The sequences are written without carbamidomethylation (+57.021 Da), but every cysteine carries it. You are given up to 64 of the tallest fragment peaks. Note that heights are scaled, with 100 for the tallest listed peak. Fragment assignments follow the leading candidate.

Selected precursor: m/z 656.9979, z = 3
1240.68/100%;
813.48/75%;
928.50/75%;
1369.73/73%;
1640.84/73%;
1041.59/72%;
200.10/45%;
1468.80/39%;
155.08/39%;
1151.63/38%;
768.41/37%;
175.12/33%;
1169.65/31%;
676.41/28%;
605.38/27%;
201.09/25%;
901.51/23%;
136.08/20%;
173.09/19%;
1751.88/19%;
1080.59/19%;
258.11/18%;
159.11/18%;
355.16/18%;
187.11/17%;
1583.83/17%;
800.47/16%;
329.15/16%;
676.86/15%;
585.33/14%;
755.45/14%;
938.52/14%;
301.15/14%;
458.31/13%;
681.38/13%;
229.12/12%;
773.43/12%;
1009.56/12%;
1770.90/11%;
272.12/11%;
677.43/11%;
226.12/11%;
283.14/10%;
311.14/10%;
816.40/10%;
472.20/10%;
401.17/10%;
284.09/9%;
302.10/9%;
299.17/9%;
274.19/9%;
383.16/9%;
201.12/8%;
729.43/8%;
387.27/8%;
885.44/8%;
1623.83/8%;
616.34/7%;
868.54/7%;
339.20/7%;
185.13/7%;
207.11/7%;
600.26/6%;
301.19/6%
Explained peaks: y1 +R = 175.12 | y2 +V = 274.19 | y3 +I = 387.27 | y4 +A = 458.31 | y5 +F = 605.38 | y7 +HA = 813.48 | y8 +D = 928.50 | y9 +L = 1041.59 | y10 +Q = 1169.65 | y10(2+) = 585.33 | y11 +A = 1240.68 | y12 +E = 1369.73 | y13 +V = 1468.80 | y14 +D = 1583.83 | y15 +G = 1640.84 | y16(2+) +E = 885.44 | b3 +AGA = 200.10 | b4 +E = 329.15 | b7 +GDV = 600.26 | y10-H2O = 1151.63 | y16-H2O = 1751.88 | b4-H2O = 311.14 | a4 = 301.15 | internal AE-CO = 173.09 | internal AI = 185.13 | internal AE = 201.09 | internal VE-CO = 201.12 | internal VE = 229.12 | internal GAE = 258.11 | internal GDV = 272.12 | internal EGD-H2O = 284.09 | internal EGD = 302.10 | internal EGDV = 401.17
Rank 1: AGAEGDVEAQLDHAFAIVR
Match probability: 0.99
Could also be: none found
PTMs: none
Share of listed intensity explained: 68%
Cleavages seen: 15 of 18
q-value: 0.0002
Taxon: Streptomyces rimosus
Precursor neutral mass: 1967.972 Da

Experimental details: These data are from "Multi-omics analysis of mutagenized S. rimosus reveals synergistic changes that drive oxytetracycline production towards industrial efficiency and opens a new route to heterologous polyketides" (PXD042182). The sample comes from Streptomyces rimosus subsp. rimosus. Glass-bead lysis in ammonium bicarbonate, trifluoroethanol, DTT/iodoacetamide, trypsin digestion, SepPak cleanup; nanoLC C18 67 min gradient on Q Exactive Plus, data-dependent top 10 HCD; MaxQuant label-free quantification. Recorded for this sample: material: cells. The peptides result from digestion with trypsin. The software merged each recognised isotope cluster into one peak at charge 1.